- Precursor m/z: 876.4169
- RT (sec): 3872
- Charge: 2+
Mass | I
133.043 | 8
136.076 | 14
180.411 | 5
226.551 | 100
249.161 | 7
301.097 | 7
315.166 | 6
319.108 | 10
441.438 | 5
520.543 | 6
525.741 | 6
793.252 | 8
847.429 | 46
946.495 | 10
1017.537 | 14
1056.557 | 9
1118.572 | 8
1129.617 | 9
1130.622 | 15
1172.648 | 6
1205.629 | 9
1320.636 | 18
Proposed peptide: ASC(cam)IDSTAVPEEVFAR
Match confidence: good
Modifications: carbamidomethylation on C3 | Monoisotopic mass: 1750.8196 Da | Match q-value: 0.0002 | From protein: rRNA 2'-O-methyltransferase fibrillarin (FOMPIDRAFT_1168642, S8DS06) | Protein positions: 266-281
Marked peaks: 133.043 -> immonium C(cam), 301.097 -> b3-H2O, 319.108 -> b3, 847.429 -> y7, 946.495 -> y8, 1017.537 -> y9, 1118.572 -> y10, 1205.629 -> y11, 1320.636 -> y12

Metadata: Sample origin: Fomitopsis pinicola. Shotgun proteomics compared the brown-rot fungus Fomitopsis pinicola grown in solid-state culture on pine wood under normoxia (air) and anoxia (nitrogen). The aim was to characterise the molecular changes, including wood-degrading enzymes, induced by each atmosphere. The proteins had been digested by trypsin. The instrument was Orbitrap Exploris 480.